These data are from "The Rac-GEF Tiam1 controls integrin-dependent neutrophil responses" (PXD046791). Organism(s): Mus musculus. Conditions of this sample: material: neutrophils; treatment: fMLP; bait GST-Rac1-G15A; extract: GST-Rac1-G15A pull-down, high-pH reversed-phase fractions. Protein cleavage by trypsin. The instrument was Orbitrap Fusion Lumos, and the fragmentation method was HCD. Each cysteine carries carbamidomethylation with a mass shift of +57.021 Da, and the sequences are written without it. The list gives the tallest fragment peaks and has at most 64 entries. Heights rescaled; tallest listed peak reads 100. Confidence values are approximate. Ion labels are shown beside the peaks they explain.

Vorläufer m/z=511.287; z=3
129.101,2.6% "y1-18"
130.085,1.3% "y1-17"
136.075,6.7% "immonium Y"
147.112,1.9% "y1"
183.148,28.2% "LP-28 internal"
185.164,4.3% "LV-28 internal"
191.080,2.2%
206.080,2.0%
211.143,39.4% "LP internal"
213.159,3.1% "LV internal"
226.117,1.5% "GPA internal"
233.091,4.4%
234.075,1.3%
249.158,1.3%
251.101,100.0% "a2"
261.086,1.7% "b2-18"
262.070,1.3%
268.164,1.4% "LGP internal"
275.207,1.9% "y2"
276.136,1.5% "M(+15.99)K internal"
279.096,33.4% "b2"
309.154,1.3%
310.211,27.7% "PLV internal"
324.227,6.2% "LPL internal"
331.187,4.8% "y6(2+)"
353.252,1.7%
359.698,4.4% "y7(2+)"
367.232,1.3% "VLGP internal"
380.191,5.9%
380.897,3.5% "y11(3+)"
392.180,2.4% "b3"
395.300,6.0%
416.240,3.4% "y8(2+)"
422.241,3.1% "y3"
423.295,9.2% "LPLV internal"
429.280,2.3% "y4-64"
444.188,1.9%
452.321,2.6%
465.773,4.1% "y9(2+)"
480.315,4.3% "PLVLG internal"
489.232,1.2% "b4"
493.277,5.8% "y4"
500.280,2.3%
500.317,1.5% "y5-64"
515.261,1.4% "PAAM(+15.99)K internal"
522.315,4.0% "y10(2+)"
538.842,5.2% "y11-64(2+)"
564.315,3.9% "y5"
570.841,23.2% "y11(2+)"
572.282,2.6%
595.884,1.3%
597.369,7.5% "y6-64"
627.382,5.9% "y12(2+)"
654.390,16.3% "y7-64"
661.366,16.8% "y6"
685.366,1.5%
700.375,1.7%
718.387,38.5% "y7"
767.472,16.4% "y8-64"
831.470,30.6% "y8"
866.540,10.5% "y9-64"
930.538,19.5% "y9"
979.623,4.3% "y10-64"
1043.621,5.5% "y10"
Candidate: DYLPLVLGPAAM(+15.99)KK
Est. probability: 99%
Mods: oxidation on M12
Formula: C71H118N16O19S
Explained intensity: 93%
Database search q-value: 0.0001
Source protein: Myeloperoxidase (Mpo, P11247)
Taxon: Mus musculus
Neutral mass: 1530.839 Da
Residues the ladder does not order: D1-Y2